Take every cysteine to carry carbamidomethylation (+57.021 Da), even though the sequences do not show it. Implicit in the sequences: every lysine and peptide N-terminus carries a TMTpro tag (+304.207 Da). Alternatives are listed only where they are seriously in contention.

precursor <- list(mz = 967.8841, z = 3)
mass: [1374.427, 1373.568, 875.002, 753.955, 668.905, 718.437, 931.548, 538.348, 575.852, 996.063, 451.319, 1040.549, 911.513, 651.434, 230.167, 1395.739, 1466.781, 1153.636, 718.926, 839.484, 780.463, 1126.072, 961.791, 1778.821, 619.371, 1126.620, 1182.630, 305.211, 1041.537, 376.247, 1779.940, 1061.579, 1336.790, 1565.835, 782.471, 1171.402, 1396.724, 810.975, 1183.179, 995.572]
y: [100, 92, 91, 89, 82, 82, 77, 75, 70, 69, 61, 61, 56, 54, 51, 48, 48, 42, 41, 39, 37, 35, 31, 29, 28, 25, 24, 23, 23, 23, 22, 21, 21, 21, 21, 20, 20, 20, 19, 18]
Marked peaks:
m/z 451.319: y1 +K
m/z 538.348: y2 +S
m/z 651.434: y3 +L
m/z 780.463: y4 +E
m/z 911.513: y5 +M
m/z 1040.549: y6 +E
m/z 1153.636: y7 +I
m/z 1395.739: y11
m/z 1466.781: y12 +A
m/z 1565.835: y13 +V
m/z 376.247: b1 +A
m/z 575.852: b5++
m/z 619.371: b6++ +S
m/z 1336.790: b7 +V
m/z 668.905: b7++
m/z 718.437: b8++ +V
m/z 753.955: b9++ +A
m/z 782.471: b10++ +G
m/z 810.975: b11++ +G
m/z 839.484: b12++ +G
m/z 875.002: b13++ +A
m/z 931.548: b14++ +I
m/z 996.063: b15++ +E
m/z 1061.579: b16++ +M
m/z 1182.630: b18++ +EL
m/z 305.211: intact tag
Likeliest peptide: AIKNDSVVAGGGAIEMELSK 99%
Modified residues: only the fixed ones
Molecular formula: C108[13C]21H220N26[15N]6O39S
Monoisotopic mass: 2900.6463 Da
Explained intensity: 71%
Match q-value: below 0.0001
Precursor neutral mass: 2900.630 Da
Residues whose order the peaks leave open: I2-D5

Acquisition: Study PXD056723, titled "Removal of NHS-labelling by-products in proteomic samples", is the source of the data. Species in the dataset: Homo sapiens and Bos taurus. Tryptic digests labelled with TMTpro, quenched/treated with Tris, hydroxylamine or methylamine (or methanol, ammonium hydroxide for protein mix, 3 h); channels pooled and phosphopeptides enriched with magnetic Zr IMAC beads; LC-MS/MS on Orbitrap Ascend. enzyme=trypsin. For these measurements the instrument was Orbitrap Ascend and fragmentation was done by HCD.